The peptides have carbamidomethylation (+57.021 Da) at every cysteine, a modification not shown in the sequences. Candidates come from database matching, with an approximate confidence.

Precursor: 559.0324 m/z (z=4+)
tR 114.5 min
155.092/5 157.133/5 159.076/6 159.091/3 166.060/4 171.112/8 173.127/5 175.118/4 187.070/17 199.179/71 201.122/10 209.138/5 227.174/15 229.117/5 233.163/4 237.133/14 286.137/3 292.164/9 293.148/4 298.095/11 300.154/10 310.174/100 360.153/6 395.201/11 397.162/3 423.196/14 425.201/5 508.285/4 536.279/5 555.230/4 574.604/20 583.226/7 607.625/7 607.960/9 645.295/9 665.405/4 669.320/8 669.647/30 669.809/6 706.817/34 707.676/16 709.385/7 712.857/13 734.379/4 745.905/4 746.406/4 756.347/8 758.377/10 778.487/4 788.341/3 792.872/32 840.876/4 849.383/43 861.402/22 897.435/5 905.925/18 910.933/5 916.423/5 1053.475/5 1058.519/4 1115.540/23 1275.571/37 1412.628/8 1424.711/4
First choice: LLGEVHCGSNVLREPFDYK
P(correct): 90%
Modified residues: only the fixed ones
Monoisotopic mass: 2232.0997 Da
Precursor error: +0.3 ppm
Share of listed intensity explained: 59%
Protein match: protein-arginine deiminase (PADI1, A0A671YIK1)
Protein positions: 672-690
Precursor neutral mass: 2232.100 Da
Fragment assignments: y(2) at 310.174 | a(2) at 199.179 | y(13)++ at 792.872 | y(17)+++ at 669.647 | y(14)++ at 861.402 | y(14)+++ at 574.604 | internal GE at 187.070 | b(2) at 227.174 | internal GEVH at 423.196 | internal VH at 237.133 | y(12)++ at 712.857 | internal HC at 298.095 | internal EV-CO at 201.122 | internal LGE at 300.154 | y(2)-H2O at 292.164 | y(15)+++ isotope at 607.960 | y(5) at 669.320 | internal LG at 171.112 | y(15)+++ at 607.625 | internal GE-CO at 159.076 | internal PFD at 360.153 | internal VH-CO at 209.138 | y(15)++ at 910.933 | y(3) at 425.201 | internal EV at 229.117 | y(2)-NH3 at 293.148 | y(12) at 1424.711 | internal VHC at 397.162 | internal GEV at 286.137

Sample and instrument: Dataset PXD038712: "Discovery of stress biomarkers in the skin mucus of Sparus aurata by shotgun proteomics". Taxon: Sparus aurata. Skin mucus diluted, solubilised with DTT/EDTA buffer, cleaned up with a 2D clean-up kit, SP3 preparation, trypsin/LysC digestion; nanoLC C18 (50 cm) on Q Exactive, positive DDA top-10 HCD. Recorded for this sample: material: skin mucus; treatment: hypoxia. Proteins were cut into peptides with trypsin. Spectra from Q Exactive.